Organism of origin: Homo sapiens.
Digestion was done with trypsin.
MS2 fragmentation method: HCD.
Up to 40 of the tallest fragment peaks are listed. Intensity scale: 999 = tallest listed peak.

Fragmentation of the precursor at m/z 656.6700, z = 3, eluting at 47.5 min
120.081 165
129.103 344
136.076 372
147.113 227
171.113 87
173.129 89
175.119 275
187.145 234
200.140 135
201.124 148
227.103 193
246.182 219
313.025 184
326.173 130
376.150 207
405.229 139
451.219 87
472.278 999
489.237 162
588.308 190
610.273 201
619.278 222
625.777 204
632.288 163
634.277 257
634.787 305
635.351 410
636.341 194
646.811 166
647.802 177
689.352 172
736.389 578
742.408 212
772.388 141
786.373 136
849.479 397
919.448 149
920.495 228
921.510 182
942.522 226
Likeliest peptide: LPYDVTTEQALTYPEVK via the M+1 peak
Reliability: 55%
Lower-ranked matches: LPYDVTTEQ[+0.9840]ALTYPEVK [35%]
From protein: Ras GTPase-activating-like protein IQGAP2 (IQGAP2, Q13576) | Residues: 1025-1041 | Protein's organism: Homo sapiens
Ions assigned for the first candidate: y1-H2O at 129.103, immonium Y at 136.076, y1 at 147.113, internal VT-CO at 173.129, internal VT at 201.124, internal PE at 227.103, y2 at 246.182, internal PEV at 326.173, internal PYD at 376.150, y4 at 472.278, b4 at 489.237, b5 at 588.308, y5 at 635.351, b6 at 689.352, y6 at 736.389, b7-H2O at 772.388, y7 at 849.479, b8 at 919.448